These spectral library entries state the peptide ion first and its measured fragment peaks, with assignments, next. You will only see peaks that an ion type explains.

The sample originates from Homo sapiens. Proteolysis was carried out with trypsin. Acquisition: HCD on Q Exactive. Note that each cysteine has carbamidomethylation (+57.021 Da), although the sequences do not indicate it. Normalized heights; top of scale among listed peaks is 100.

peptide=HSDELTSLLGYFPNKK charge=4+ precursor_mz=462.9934
129.1026 32 y1-H2O
130.0870 15 y1-NH3
136.0760 90 imm(Y)
147.1132 18 y1
161.0929 5 internal TS-CO
171.0767 5 internal TS-H2O
173.1289 60 internal SL-CO
189.0862 7 internal TS
199.1809 22 internal LL-CO
201.1237 29 internal SL
212.1039 23 internal PN
225.0984 32 b2
227.1779 6 internal LL
243.1472 6 internal NK
275.2091 9 y2
322.1167 9 b3-H2O
340.1270 30 b3
340.1975 39 internal PNK
376.6609 6 b7-H2O²⁺
389.2517 5 y3
427.2327 9 y7²⁺
441.1738 17 a4
451.1559 18 b4-H2O
469.1686 81 b4
483.7774 24 y8²⁺
486.3057 100 y4
554.2618 6 a5
582.2520 30 b5
633.3726 38 y5
665.2898 7 b6-H2O
752.3280 9 b7-H2O
853.4599 46 y7
966.5490 16 y8
Chance of being right: 99%

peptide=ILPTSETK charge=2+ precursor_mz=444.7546
70.0659 35 imm(P)
84.0452 1 imm(E-H2O)
84.0814 6 imm(K-NH3)
86.0970 100 imm(L/I)
129.1023 6 y1-H2O
130.0864 3 y1-NH3
147.1128 4 y1
171.1126 5 internal PT-CO
181.0968 2 internal PT-H2O
189.0871 1 internal TS
199.1078 5 internal PT
199.1803 35 a2
217.0816 2 internal SE
227.1751 6 b2
230.1498 2 y2-H2O
248.1604 10 y2
268.1289 2 internal PTS-H2O
286.1397 2 internal PTS
300.1193 1 internal TSE-H2O
318.1294 2 internal TSE
331.6711 14 y6²⁺
359.1924 2 y3-H2O
377.2029 1 y3
415.1821 4 internal PTSE
464.2340 6 y4
516.2284 1 internal PTSET
565.2821 9 y5
644.3238 2 y6-H2O
662.3351 14 y6
Chance of being right: 99%

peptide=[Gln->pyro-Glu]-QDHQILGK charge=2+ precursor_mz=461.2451
84.0456 12 a1
84.0819 77 imm(K-NH3)
86.0976 100 imm(L/I)
101.0721 4 imm(Q)
101.1083 5 imm(K)
110.0723 48 imm(H)
129.1032 71 y1-H2O
130.0872 49 y1-NH3
147.1137 35 y1
186.1256 13 y2-H2O
187.1096 11 y2-NH3
204.1354 58 y2
266.1255 6 internal HQ
317.2202 15 y3
336.1335 10 a3
348.2149 12 y6²⁺
364.1276 23 b3
381.1558 19 internal DHQ
452.7339 5 parent-NH3²⁺
464.1930 5 a4
492.1872 65 b4
577.2775 11 a5
605.2742 24 b5
Chance of being right: 99%